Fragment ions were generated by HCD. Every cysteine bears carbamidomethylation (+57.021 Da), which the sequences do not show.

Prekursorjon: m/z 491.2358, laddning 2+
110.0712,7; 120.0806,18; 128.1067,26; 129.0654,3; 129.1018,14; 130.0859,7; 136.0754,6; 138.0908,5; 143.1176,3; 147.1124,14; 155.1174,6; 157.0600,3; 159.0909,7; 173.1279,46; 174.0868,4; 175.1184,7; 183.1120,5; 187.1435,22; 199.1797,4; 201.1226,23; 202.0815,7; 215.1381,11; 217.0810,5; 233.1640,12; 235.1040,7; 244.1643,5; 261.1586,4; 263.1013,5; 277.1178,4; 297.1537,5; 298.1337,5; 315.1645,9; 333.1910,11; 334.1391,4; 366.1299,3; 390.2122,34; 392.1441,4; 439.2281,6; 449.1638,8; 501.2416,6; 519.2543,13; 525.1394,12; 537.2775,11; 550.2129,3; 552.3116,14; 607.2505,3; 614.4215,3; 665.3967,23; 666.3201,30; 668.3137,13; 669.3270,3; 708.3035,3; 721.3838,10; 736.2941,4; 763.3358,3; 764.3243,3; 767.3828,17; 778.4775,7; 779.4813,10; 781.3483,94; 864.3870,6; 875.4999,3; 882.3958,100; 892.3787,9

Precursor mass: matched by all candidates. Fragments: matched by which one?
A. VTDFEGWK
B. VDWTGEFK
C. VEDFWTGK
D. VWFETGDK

Chosen: A (VTDFEGWK).

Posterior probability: 0.99
Assignments:
y7: 882.3958
y6: 781.3483
a2: 173.1279
y3: 390.2122
y5: 666.3201
b2: 201.1226
F immonium: 120.0806
y1-H2O: 129.1018
y1: 147.1124
y4: 519.2543
y2: 333.1910
int DFEG: 449.1638
y1-NH3: 130.0859
W immonium: 159.0909
y4-H2O: 501.2416
y7-H2O: 864.3870
b2-H2O: 183.1120
int TD: 217.0810
int DF: 263.1013
int FEG: 334.1391
int DFE: 392.1441
int FE: 277.1178
y6-H2O: 763.3358
y6-NH3: 764.3243